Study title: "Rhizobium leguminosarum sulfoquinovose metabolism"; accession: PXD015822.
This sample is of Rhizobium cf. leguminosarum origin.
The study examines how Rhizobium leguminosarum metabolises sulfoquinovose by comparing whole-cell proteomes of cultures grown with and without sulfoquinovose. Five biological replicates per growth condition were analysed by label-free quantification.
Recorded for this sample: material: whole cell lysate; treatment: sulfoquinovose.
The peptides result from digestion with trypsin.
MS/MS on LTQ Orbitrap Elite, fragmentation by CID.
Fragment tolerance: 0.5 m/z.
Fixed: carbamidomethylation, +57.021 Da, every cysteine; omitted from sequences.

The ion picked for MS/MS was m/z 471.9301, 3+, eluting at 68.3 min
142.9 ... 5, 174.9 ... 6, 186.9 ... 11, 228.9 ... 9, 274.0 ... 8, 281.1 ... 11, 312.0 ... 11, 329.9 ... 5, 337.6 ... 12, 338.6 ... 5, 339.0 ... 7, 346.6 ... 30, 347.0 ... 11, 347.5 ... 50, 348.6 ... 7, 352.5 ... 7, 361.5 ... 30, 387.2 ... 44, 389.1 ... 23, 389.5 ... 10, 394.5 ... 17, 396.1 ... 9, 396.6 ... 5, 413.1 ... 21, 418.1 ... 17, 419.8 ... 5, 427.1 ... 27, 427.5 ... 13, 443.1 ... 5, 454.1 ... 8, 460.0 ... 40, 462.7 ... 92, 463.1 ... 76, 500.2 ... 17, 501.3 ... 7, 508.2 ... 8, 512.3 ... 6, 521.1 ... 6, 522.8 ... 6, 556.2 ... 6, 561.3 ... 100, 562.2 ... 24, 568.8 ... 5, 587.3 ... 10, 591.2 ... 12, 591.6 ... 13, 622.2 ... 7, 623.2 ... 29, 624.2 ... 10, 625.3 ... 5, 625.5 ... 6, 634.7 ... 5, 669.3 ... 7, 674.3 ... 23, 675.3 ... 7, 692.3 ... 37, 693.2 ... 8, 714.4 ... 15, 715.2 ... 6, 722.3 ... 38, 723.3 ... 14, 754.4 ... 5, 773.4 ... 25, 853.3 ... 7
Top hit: TLHGVDVMTSILK
Match probability: 0.99
Mods: none
Chemical formula: C62H108N16O19S
Mass error: -0.9 ppm
Share of listed intensity explained: 47%
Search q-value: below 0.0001
Order not fixed by the main ion series: T1-V5, T9-S10, I11-K13
Annotated peaks:
281.1	y5++
312.0	b6++
337.6	y6-H2O++
346.6	y6++
361.5	b7++
387.2	y7-H2O++
396.1	y7++
418.1	b8-H2O++
427.1	b8++
508.2	b5
521.1	b10++
561.3	y5
562.2	y5 isotope
623.2	b6
624.2	b6 isotope
674.3	y6-H2O
692.3	y6
693.2	y6 isotope
722.3	b7
723.3	b7 isotope
773.4	y7-H2O
853.3	b8